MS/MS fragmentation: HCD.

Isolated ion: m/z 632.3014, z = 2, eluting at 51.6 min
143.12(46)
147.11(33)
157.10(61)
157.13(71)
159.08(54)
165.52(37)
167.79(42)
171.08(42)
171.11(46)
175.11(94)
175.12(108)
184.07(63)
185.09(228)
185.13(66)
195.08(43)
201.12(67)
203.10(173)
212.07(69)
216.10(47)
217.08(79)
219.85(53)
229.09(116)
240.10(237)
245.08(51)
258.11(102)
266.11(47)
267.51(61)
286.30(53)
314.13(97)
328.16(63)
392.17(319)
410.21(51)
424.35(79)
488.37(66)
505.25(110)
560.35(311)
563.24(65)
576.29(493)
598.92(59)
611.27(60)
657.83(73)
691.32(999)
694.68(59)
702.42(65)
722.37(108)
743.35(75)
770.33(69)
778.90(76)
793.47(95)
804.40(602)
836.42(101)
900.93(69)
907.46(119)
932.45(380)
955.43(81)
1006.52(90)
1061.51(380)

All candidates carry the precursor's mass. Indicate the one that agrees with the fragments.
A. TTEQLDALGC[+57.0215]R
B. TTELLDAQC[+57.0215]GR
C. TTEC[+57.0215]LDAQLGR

Option A.

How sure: 0.99
Labelled peaks:
143.12 int LG-CO
157.13 int AL-CO
171.11 int LG
175.11 a(2)
175.12 y(1)
185.09 b(2)-H2O
185.13 int AL
203.10 b(2)
240.10 int EQ-H2O
258.11 int EQ
314.13 b(3)-H2O
392.17 y(3)
505.25 y(4)
576.29 y(5)
691.32 y(6)
804.40 y(7)
932.45 y(8)
1061.51 y(9)